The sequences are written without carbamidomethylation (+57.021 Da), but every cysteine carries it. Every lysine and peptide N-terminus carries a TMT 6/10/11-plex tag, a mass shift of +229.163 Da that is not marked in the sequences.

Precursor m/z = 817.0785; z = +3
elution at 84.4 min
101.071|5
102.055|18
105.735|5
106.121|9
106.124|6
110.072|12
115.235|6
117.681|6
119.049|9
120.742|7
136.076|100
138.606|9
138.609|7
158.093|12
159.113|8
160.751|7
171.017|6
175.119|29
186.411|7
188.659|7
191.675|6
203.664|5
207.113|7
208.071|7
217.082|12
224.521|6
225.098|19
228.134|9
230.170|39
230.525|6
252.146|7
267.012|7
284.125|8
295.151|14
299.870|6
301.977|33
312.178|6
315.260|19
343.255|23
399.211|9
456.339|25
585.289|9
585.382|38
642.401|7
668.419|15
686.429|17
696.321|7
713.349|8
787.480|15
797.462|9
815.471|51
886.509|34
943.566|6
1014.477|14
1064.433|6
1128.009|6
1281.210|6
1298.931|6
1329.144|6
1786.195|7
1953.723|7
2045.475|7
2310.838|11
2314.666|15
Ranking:
* ILETEAYTDAVDSVQWSHR | 0.99
Mods: only the fixed ones; Molecular formula: C105[13C]4H166N27[15N]O36; Calculated mass: 2448.2124 Da; Error: +0.5 ppm; Share of listed intensity explained: 66%; Source protein: BRWD3 (BRWD3, Q9VC96); Position in protein: 362-380; Protein's organism: Drosophila melanogaster; Order not shown by the fragments: Y7-V11, D12-V14
Explained peaks:
101.071|5 imm Q
102.055|18 imm E
105.735|5 unassigned
106.121|9 unassigned
106.124|6 unassigned
110.072|12 imm H
115.235|6 unassigned
117.681|6 unassigned
119.049|9 unassigned
120.742|7 unassigned
136.076|100 imm Y
138.606|9 unassigned
138.609|7 unassigned
158.093|12 y1-NH3
159.113|8 unassigned
160.751|7 unassigned
171.017|6 unassigned
175.119|29 y1
186.411|7 unassigned
188.659|7 unassigned
191.675|6 unassigned
203.664|5 unassigned
207.113|7 unassigned
208.071|7 unassigned
217.082|12 int TD
224.521|6 unassigned
225.098|19 int SH
228.134|9 int VQ
230.170|39 tag ion
230.525|6 unassigned
252.146|7 unassigned
267.012|7 unassigned
284.125|8 unassigned
295.151|14 y2-NH3
299.870|6 unassigned
301.977|33 unassigned
312.178|6 y2
315.260|19 a1
343.255|23 b1
399.211|9 y3
456.339|25 b2
585.289|9 y4
585.382|38 b3
642.401|7 unassigned
668.419|15 b4-H2O
686.429|17 b4
696.321|7 y5-NH3
713.349|8 y5
787.480|15 a5
797.462|9 b5-H2O
815.471|51 b5
886.509|34 b6
943.566|6 unassigned
1014.477|14 y8
1064.433|6 unassigned
1128.009|6 unassigned
1281.210|6 unassigned
1298.931|6 unassigned
1329.144|6 unassigned
1786.195|7 unassigned
1953.723|7 unassigned
2045.475|7 unassigned
2310.838|11 unassigned
2314.666|15 unassigned

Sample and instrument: The sample under study is from Drosophila melanogaster. Conditions of this sample: material: whole embryos; time: 3-5 h after egg laying (post-MZT); extract: iPOND streptavidin pull-down of EdU-labelled nascent chromatin; multiplexed conditions: EdU pulse and thymidine chase replicates. Protease for the digest: trypsin. Acquired with HCD fragmentation.